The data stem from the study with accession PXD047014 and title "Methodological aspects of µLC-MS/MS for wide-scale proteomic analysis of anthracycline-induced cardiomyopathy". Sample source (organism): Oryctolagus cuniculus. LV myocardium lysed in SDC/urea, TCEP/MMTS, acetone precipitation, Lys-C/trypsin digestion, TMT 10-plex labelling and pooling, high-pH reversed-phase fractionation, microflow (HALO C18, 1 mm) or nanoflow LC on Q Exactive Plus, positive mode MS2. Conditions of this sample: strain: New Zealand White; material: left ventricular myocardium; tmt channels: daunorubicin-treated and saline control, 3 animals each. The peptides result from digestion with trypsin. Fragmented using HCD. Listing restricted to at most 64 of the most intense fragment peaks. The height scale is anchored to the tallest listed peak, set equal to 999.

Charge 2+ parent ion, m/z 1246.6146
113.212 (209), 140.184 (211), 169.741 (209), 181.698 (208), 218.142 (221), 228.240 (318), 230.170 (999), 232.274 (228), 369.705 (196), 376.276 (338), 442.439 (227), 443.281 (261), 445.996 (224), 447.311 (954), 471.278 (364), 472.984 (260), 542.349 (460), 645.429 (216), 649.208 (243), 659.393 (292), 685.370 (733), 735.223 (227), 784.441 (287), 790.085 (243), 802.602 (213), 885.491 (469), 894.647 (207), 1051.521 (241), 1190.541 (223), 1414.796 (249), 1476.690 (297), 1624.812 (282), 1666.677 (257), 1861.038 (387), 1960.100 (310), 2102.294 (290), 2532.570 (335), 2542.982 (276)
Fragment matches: y1 (376.276); y2 (447.311); y4 (659.393); y11 (1476.690); b3 (471.278); b5 (685.370); b6 (784.441); b7 (885.491); a3 (443.281); cleaved tag (230.170)
Sequences that fit:
1) (+229.16)-GPSVDVTMPDVDLEC(+45.99)PDAK(+229.16), probability 90%
Modifications: a TMT 6/10/11-plex tag on the N-terminus, methylthio (MMTS) blocking on C15 and a TMT 6/10/11-plex tag on K19
Calculated mass: 2491.2050 Da
Precursor error: +3.9 ppm
Share of listed intensity explained: 41%
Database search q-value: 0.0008